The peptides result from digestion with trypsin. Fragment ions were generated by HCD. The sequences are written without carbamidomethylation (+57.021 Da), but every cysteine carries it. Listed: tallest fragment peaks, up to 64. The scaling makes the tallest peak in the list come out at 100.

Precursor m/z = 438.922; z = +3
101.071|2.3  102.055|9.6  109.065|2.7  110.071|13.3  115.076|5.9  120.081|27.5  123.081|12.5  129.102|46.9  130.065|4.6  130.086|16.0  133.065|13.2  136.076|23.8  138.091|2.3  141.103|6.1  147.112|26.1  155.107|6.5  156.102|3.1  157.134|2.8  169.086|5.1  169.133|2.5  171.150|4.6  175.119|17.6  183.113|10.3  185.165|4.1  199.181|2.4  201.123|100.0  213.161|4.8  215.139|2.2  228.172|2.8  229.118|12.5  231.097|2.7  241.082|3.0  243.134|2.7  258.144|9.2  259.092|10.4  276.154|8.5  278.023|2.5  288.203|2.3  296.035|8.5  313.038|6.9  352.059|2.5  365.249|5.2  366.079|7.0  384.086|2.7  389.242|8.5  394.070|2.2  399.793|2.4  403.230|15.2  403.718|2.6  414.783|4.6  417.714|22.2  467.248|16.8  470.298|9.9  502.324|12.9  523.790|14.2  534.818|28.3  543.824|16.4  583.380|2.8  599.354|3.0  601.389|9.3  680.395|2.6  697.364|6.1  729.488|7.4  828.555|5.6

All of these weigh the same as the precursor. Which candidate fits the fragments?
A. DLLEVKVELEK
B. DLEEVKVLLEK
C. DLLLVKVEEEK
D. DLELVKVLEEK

B
Per candidate, the matched b and y ions number 5 for A, 11 for B, 4 for C and 4 for D.

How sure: 0.99
Explained peaks:
102.055	E immonium
129.102	y1-H2O+
130.086	y1-NH3+
147.112	y1+
185.165	int. VL-CO
201.123	a2+
213.161	int. VL
215.139	int. LE-CO
228.172	int. VK
229.118	b2+
231.097	int. EE-CO
241.082	int. EE-H2O
243.134	int. LE
258.144	y2-H2O+
259.092	int. EE
276.154	y2+
365.249	y6++
389.242	y3+
414.783	y7++
470.298	y8-H2O++
502.324	y4+
534.818	y9-H2O++
543.824	y9++
583.380	y5-H2O+
601.389	y5+
729.488	y6+
828.555	y7+